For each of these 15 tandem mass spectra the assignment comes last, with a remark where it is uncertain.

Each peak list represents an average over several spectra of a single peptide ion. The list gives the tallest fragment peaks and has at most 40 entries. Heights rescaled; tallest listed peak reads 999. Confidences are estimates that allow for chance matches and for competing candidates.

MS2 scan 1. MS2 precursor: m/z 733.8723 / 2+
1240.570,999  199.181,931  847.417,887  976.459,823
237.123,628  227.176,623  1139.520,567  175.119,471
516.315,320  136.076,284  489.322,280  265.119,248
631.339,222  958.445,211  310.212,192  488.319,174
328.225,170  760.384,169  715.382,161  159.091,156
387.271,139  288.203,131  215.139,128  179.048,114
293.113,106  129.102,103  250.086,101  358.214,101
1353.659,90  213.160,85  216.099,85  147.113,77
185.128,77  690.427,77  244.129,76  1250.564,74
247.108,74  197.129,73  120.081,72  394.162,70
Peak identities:
136.08 imm(Y)
175.12 y1
197.13 LT-H2O internal
199.18 a2
213.16 VI internal
215.14 LT internal
227.18 b2
237.12 TY-CO internal
247.11 TY-H2O internal
265.12 TY internal
288.20 y2
293.11 YE internal
310.21 b3-H2O
328.23 b3
387.27 y3
394.16 TYE internal
516.32 y4
631.34 y5
760.38 y6
847.42 y7
958.45 y8-H2O
976.46 y8
1139.52 y9
1240.57 y10
1353.66 y11
Possible sequences:
#1 ILTYESEDEVIR: very strong, 99%
Modified residues: none; Theoretical neutral mass: 1465.7300 Da; Intensity explained: 83%; From protein: Betaine aldehyde dehydrogenase (betB, P17445); Position in protein: 395-406

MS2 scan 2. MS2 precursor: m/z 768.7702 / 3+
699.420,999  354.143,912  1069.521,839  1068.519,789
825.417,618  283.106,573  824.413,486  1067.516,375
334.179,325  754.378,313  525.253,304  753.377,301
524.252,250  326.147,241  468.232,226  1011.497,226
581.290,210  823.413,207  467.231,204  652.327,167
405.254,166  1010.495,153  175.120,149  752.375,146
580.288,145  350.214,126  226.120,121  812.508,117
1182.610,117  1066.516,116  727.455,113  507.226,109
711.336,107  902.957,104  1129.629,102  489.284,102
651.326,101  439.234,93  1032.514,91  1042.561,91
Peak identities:
175.12 y1
334.18 b3
350.21 y6++
489.28 y4
699.42 y6
812.51 y7
1129.63 y10
Possible sequences:
#1 IGYVPQKLYLDTTLPLTVNR: strong, 90%
Modified residues: none; Theoretical neutral mass: 2303.2889 Da; Intensity explained: 18%; From protein: Zinc import ATP-binding protein ZnuC (znuC, P0A9X1); Position in protein: 69-88

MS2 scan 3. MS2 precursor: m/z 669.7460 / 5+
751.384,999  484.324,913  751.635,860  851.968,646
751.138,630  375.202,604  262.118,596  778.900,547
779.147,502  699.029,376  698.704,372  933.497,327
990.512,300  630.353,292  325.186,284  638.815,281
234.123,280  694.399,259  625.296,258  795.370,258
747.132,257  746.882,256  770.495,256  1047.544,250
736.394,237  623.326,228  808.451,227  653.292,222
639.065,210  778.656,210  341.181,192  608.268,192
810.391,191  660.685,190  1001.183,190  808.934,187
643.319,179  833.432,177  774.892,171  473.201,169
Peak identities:
325.19 b3-H2O
341.18 PDK internal
484.32 y4
630.35 y12++
660.69 y18+++
694.40 y13++
699.03 y19+++
770.50 y7
808.45 y15++
851.97 y16++
990.51 b9
Possible sequences:
#1 ITQPDKYSGFLN[Deamidated]NYSDLKETTSATGKPVLR: weak, 50%
#2 ITQPDKYSGFLNN[Deamidated]YSDLKETTSATGKPVLR: very weak, 35%
The site of the modification is ambiguous.
From protein: Uncharacterized lipoprotein YdcL (ydcL, P64451); Position in protein: 25-54

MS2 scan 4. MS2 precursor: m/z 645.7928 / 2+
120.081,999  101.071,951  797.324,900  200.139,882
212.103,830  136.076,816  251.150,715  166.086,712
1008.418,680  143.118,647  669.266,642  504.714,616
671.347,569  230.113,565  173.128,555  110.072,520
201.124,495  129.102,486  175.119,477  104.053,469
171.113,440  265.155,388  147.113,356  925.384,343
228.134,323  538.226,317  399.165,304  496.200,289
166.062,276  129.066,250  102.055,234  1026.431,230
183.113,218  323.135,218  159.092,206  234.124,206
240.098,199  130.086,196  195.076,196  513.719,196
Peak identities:
101.07 imm(Q)
104.05 imm(M)
110.07 imm(H)
120.08 imm(F)
166.09 y1
173.13 TV-CO internal
183.11 TV-H2O internal
201.12 TV internal
212.10 QT-H2O internal
230.11 QT internal
251.15 b2
265.16 y2
399.17 b7++
504.71 b9-H2O++
513.72 b9++
538.23 b5
669.27 b6
797.32 b7
925.38 b8
1008.42 b9-H2O
1026.43 b9
Possible sequences:
#1 IHN[Deamidated]GDMQQTVF: very strong, 99%
Modified residues: deamidation on N3; Theoretical neutral mass: 1289.5710 Da; Intensity explained: 62%; From protein: Aspartate--tRNA ligase (aspS, P21889); Position in protein: 490-500

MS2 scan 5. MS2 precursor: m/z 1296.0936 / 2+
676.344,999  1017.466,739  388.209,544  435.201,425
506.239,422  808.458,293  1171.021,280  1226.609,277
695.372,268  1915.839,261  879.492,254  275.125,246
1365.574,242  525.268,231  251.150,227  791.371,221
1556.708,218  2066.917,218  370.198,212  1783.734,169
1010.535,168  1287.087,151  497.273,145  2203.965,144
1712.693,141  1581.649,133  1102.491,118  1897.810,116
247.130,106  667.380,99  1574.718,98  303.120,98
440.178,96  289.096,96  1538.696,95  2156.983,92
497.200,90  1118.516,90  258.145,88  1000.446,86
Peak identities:
247.13 HH-CO internal
251.15 b2
258.15 y2-NH3
275.13 HH internal
289.10 C[Carbamidomethyl]Q internal
370.20 b3-H2O
388.21 b3
435.20 y3
497.27 a4
506.24 y4
525.27 b4
667.38 a6
676.34 y6
695.37 b6
791.37 y7
808.46 b7
879.49 b8
1000.45 y9-NH3
1010.54 b9
1017.47 y9
1102.49 y20++
1118.52 y10
1171.02 y21++
1226.61 b11
1287.09 p-H2O++
1365.57 y12
1556.71 b14-H2O
1574.72 b14
1581.65 y14
1712.69 y15
1783.73 y16
1915.84 b17
2066.92 y19
2156.98 b20
2203.97 y20
Possible sequences:
#1 IHHHGLLAMTDC[Carbamidomethyl]STPEDGLAC[Carbamidomethyl]QK: very strong, 99%
Modified residues: carbamidomethylation on C12 and carbamidomethylation on C21; Theoretical neutral mass: 2590.1727 Da; Intensity explained: 94%; From protein: Putative N-acetylmannosamine-6-phosphate 2-epimerase (nanE, P0A761); Position in protein: 122-144

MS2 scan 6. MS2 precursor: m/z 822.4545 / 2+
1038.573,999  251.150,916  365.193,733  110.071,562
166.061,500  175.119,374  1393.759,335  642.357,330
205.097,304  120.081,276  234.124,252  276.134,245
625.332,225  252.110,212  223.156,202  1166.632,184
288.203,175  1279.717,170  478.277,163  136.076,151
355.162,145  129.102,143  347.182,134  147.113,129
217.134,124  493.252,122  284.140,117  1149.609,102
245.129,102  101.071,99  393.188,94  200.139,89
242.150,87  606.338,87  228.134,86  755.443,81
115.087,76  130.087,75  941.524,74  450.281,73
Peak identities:
101.07 imm(Q)
110.07 imm(H)
175.12 y1
200.14 NL-CO internal
223.16 a2
228.13 NL internal
242.15 LQ internal
251.15 b2
252.11 HN internal
284.14 PW internal
288.20 y2
347.18 b3-H2O
355.16 PQE internal
365.19 b3
450.28 a4
478.28 b4
493.25 HNLQ internal
606.34 b5
625.33 y5-NH3
642.36 y5
755.44 y6
941.52 y7
1038.57 y8
1149.61 y9-NH3
1166.63 y9
1279.72 y10
1393.76 y11
Possible sequences:
#1 IHNLQPWLPQELR: very strong, 99%
Modified residues: none; Theoretical neutral mass: 1642.8944 Da; Intensity explained: 74%; From protein: Toxin-antitoxin biofilm protein TabA (tabA, P0AF96); Position in protein: 6-18

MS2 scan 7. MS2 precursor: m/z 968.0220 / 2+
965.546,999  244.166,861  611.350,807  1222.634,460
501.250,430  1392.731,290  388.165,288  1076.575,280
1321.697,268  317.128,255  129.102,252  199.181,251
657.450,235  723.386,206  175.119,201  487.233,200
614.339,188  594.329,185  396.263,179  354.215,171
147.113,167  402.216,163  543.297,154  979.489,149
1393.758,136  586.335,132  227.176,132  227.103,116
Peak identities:
129.10 y1-H2O
147.11 y1
199.18 a2
227.10 PE internal
227.18 b2
244.17 y2
317.13 GGMA internal
354.22 y3-H2O
543.30 b6
586.34 a7
594.33 y6-NH3
611.35 y6
614.34 b7
723.39 y14-H2O++
965.55 y9
1076.58 y10-NH3
1222.63 y11
1321.70 y12
1392.73 y13
1393.76 y13 M+1
Possible sequences:
#1 ILGGMAAVEQPEKPAAQPK: strong, 90%
Modified residues: none; Theoretical neutral mass: 1934.0295 Da; Intensity explained: 77%; From protein: Small ribosomal subunit protein uS3 (rpsC, P0A7V3); Position in protein: 207-225

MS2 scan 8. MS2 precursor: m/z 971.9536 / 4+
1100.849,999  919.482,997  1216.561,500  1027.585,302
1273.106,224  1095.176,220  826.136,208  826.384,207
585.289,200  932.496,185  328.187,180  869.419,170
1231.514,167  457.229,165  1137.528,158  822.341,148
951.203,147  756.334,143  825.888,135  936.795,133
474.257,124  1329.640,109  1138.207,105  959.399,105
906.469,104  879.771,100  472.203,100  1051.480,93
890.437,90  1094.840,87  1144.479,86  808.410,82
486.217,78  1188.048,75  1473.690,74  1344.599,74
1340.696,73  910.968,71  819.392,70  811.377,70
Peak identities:
328.19 b3
457.23 b4
472.20 VDEQ internal
585.29 b5
811.38 y24+++
822.34 y8
1051.48 y20++
1100.85 y32+++
1137.53 y22++
1144.48 y11
1188.05 y23++
1216.56 y24++
1273.11 y25++
1329.64 y26++
1473.69 y28++
Possible sequences:
#1 IVDEQPGAEC[Carbamidomethyl]QLIGTATGKQSNWLSGQHGEEGGSMRG: strong, 90%
Modified residues: carbamidomethylation on C10; Theoretical neutral mass: 3883.7854 Da; Intensity explained: 43%; From protein: Uncharacterized protein YjeI (yjeI, P0AF70); Position in protein: 34-70

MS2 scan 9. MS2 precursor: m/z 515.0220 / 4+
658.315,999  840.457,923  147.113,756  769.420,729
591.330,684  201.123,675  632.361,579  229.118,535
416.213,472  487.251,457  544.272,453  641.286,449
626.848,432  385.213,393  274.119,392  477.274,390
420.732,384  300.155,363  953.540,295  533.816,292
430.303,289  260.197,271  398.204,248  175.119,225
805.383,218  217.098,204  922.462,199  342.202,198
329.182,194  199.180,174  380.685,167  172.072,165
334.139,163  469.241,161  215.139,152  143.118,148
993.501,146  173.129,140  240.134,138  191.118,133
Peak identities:
147.11 y1
172.07 GN internal
201.12 DL-CO internal
229.12 DL internal
240.13 b2-H2O
260.20 y2
300.16 ADL internal
329.18 b3
334.14 FAD internal
342.20 DLL internal
385.21 y7++
398.20 b4-H2O
416.21 b4
420.73 y8++
430.30 y4
469.24 b5-H2O
477.27 y9++
487.25 b5
533.82 y10++
544.27 b6
591.33 y11++
626.85 y12++
632.36 y6
641.29 b7-NH3
658.32 b7
769.42 y7
805.38 b8
840.46 y8
953.54 y9
Possible sequences:
#1 KEASAGNFADLLAHSDGLIK: very strong, 99%
Modified residues: none; Theoretical neutral mass: 2056.0589 Da; Intensity explained: 86%; From protein: Glutaredoxin 2 (grxB, P0AC59); Position in protein: 126-145

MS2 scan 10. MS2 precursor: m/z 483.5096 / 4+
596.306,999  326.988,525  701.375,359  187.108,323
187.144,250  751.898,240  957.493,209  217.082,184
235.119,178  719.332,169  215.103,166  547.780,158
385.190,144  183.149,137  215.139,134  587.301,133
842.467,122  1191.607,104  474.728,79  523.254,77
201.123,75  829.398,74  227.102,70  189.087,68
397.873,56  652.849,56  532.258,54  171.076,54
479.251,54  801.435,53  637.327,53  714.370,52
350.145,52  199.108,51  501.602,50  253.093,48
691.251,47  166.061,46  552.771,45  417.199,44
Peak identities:
187.11 DV-CO internal
187.14 a2
189.09 TD-CO internal
199.11 TP internal
201.12 VT internal
215.10 DV internal
215.14 b2
217.08 TD internal
235.12 PH internal
253.09 HN[Deamidated] internal
350.15 PHN[Deamidated] internal
397.87 y10+++
417.20 TDVT internal
479.25 y8++
501.60 y13+++
547.78 y9++
596.31 y10++
652.85 y11++
701.38 y12++
751.90 y13++
801.44 y14++
842.47 y7
957.49 y8
1191.61 y10
Possible sequences:
#1 ITDVTPIPHN[Deamidated]GC[Carbamidomethyl]RPPKK: very strong, 99%
Modified residues: deamidation on N10 and carbamidomethylation on C12; Theoretical neutral mass: 1930.0095 Da; Intensity explained: 70%; From protein: Small ribosomal subunit protein uS11 (rpsK, P0A7R9); Position in protein: 110-126

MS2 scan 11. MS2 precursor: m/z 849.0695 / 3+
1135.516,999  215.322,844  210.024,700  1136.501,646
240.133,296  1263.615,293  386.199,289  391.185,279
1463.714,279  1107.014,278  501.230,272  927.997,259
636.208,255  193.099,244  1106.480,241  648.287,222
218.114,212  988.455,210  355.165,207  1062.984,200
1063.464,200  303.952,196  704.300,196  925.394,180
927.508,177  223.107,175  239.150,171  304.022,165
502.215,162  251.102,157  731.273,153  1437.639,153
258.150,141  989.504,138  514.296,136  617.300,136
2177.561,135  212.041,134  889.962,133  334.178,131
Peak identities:
334.18 b3
386.20 EQK internal
391.19 y3
501.23 y4-H2O
502.22 y4-NH3
617.30 PLNYE internal
648.29 y5
889.96 y15++
925.39 y7
1062.98 y19++
1106.48 y20++
1135.52 y9
1136.50 y9 M+1
1263.62 y10
1463.71 y12
Possible sequences:
#1 IGYSGDSSSDISLKPLNYEQKDE: strong, 90%
Modified residues: none; Theoretical neutral mass: 2544.1868 Da; Intensity explained: 43%; From protein: Protein YdgA (ydgA, P77804); Position in protein: 147-169

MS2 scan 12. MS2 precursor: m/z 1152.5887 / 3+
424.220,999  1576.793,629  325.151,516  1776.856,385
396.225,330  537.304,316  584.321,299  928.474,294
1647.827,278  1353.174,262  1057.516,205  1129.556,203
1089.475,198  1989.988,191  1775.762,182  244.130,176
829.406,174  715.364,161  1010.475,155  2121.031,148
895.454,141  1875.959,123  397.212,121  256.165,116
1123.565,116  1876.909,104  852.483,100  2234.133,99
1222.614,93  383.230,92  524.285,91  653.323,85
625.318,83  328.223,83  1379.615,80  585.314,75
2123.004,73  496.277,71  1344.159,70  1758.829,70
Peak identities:
397.21 VEAP internal
524.29 y4
653.32 y5
895.45 y7
1010.48 y8
1123.57 y9
1222.61 y10
1576.79 y13
1647.83 y14
1758.83 y15-H2O
1776.86 y15
1875.96 y16
2234.13 b19
Possible sequences:
#1 IN[Deamidated]KLHKAHYVLM[Oxidation]N[Deamidated]VEAPQEVIDELETTFR: strong, 90%
Modified residues: deamidation on N2, oxidation on M12 and deamidation on N13; Theoretical neutral mass: 3454.7443 Da; Intensity explained: 30%; From protein: Small ribosomal subunit protein bS6 (rpsF, P02358); Position in protein: 51-79

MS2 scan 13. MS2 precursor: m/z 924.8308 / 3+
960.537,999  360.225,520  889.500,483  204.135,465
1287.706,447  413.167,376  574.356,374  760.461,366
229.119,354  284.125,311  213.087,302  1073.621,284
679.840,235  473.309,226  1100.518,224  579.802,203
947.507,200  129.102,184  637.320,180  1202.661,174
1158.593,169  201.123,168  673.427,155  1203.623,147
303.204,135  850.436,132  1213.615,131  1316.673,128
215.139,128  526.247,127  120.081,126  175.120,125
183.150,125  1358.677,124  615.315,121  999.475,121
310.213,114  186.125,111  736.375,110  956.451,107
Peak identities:
129.10 y1-H2O
186.13 y2-H2O
201.12 a2
204.14 y2
213.09 PD internal
215.14 TL internal
229.12 b2
284.13 PDA internal
303.20 y3
310.21 PLV internal
360.23 y4
413.17 PDAE internal
473.31 y5
526.25 PDAEI internal
574.36 y6
673.43 y7
760.46 y8
850.44 b17++
889.50 y9
960.54 y10
1073.62 y11
1202.66 y12
1287.71 b13
Possible sequences:
#1 IDIPLVLHGGSANPDAEIAESVTLGVGK: strong, 90%
Modified residues: none; Theoretical neutral mass: 2771.4705 Da; Intensity explained: 73%

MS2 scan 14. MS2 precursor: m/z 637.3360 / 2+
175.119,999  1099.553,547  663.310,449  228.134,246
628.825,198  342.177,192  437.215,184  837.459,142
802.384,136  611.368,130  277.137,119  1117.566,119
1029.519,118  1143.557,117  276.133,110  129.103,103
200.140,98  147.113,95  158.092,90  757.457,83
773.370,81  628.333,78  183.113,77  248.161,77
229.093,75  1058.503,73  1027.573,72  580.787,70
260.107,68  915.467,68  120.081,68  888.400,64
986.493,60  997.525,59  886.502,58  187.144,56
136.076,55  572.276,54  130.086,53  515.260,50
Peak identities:
120.08 imm(F)
158.09 y1-NH3
175.12 y1
200.14 a2
228.13 b2
229.09 NN internal
342.18 b3
437.22 y3
515.26 y8-NH3++
572.28 y9-NH3++
611.37 b5
628.33 p-H2O++
628.83 p-NH3++
663.31 y5
802.38 y6-NH3
837.46 b7
915.47 y7-NH3
1029.52 y8-NH3
1099.55 b9
1143.56 y9-NH3
Possible sequences:
#1 INNIRPEFDR: very strong, 99%
Modified residues: none; Theoretical neutral mass: 1272.6575 Da; Intensity explained: 72%; From protein: 2-methylcitrate dehydratase (prpD, P77243); Position in protein: 5-14

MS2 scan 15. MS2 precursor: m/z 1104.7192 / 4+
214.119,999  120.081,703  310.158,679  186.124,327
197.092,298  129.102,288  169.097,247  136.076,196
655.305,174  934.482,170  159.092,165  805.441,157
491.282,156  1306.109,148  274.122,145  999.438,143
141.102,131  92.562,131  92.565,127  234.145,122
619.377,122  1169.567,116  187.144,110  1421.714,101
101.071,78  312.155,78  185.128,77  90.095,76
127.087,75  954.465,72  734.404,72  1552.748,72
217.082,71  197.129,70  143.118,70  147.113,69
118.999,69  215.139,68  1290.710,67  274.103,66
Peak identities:
101.07 imm(Q)
120.08 imm(F)
129.10 y1-H2O
136.08 imm(Y)
147.11 y1
159.09 imm(W)
234.15 y2
274.10 TGD internal
655.31 y6
999.44 y9
Possible sequences:
#1 KDGEHQTVM[Oxidation]MGWTGDNGDPDNFFATLFSC[Carbamidomethyl]AASEQGSNYSK: very weak, 30%
#2 KDGEHQTVMM[Oxidation]GWTGDNGDPDNFFATLFSC[Carbamidomethyl]AASEQGSNYSK: very weak, 30%
#3 anything else: weak, 40%
The site of the modification is ambiguous.

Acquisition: The sample under study is from Escherichia coli. Acquired with HCD fragmentation.